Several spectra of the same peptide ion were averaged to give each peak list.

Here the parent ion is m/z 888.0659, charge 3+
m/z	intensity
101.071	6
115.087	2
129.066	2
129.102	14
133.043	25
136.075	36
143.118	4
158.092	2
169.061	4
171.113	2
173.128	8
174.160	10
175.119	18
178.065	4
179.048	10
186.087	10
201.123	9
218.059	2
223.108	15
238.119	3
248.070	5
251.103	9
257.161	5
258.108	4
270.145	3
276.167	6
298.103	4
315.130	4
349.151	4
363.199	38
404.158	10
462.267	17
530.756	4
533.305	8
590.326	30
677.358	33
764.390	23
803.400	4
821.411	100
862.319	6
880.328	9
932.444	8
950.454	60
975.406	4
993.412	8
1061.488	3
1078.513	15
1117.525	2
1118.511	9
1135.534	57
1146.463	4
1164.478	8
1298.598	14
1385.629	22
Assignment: ISSC(+57.02)GTGC(+57.02)GIGGGISYGQEGSSGAVSTR
Match confidence: firm, 99%
Other contenders: nothing close
Mods: carbamidomethylation on C4 and carbamidomethylation on C8
Formula: C105H172N34O43S2
Theoretical neutral mass: 2661.1759 Da
Explained intensity: 91%
Backbone bonds with an ion: 18 of 27
Residues the ladder does not order: I1-S2, S3-G9
Assignments:
y1 +R: 175.119
y2 +T: 276.167
y3 +S: 363.199
y4 +V: 462.267
y5 +A: 533.305
y6 +G: 590.326
y7 +S: 677.358
y8 +S: 764.390
y9 +G: 821.411
y10 +E: 950.454
y11 +Q: 1078.513
y12 +G: 1135.534
y13 +Y: 1298.598
y14 +S: 1385.629
b2 +IS: 201.123
b9: 880.328
b10 +I: 993.412
b13 +GGG: 1164.478
y1-NH3: 158.092
y9-H2O: 803.400
y10-H2O: 932.444
y11-NH3: 1061.488
y11-H2O++: 530.756
y12-H2O: 1117.525
y12-NH3: 1118.511
b3-H2O: 270.145
b9-H2O: 862.319
b10-H2O: 975.406
b13-H2O: 1146.463
a2: 173.128
internal GA: 129.066
internal GI-CO: 143.118
internal GI: 171.113
internal GQ: 186.087
internal C(+57.02)G: 218.059
internal SY-CO: 223.108
internal SC(+57.02): 248.070
internal SY: 251.103
internal QE: 258.108
internal GQE: 315.130
internal YGQ: 349.151
Imm-Q: 101.071
Imm-C(cam): 133.043
Imm-Y: 136.075

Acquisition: Derived from Homo sapiens. Fragment ions were generated by HCD.